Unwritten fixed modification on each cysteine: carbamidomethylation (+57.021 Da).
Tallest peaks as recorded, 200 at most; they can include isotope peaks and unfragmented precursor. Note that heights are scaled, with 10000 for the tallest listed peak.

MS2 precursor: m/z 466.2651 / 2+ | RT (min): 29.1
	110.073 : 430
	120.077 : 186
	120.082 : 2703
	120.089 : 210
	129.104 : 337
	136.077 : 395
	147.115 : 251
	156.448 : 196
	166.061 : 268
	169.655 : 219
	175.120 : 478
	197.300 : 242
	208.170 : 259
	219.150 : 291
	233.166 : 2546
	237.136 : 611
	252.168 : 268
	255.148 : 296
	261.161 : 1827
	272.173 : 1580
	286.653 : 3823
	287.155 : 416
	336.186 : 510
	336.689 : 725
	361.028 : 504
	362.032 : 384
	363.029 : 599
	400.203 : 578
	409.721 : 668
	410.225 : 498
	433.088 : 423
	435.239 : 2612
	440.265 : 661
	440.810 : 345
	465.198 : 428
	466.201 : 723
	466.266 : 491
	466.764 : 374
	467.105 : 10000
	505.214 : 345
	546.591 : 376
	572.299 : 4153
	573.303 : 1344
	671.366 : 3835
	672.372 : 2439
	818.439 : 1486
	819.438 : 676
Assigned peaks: 175.120 y1 +R; 272.173 y2 +P; 435.239 y3 +Y; 572.299 y4 +H; 286.653 y4^2+; 671.366 y5 +V; 336.186 y5^2+; 818.439 y6 +F; 409.721 y6^2+; 261.161 b2 +IF; 255.148 y2-17; 233.166 a2; 466.266 precursor^2+; 237.136 internal-VH; 400.203 internal-VHY; 110.073 imm H; 120.082 imm F; 136.077 imm Y; 287.155 y4^2+ 13C; 410.225 y6^2+ 13C; 466.764 precursor^2+ 13C; 573.303 y4 13C; 672.372 y5 13C; 819.438 y6 13C
Ranking:
1. IFVHYPR, probability 99%
Modifications: none
Formula: C46H66N12O9
Error: +8.7 ppm
Intensity explained: 66%
Backbone bonds with an ion: 6 of 6
Protein: Evolutionarily conserved signaling intermediate in Toll pathway, mitochondrial (ECSIT, Q9BQ95)
Protein positions: 150-156
Observed mass: 930.516 Da
Residues whose order the peaks leave open: none

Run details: The analysed material came from Homo sapiens. The digesting enzyme was trypsin. The method of fragmentation was HCD.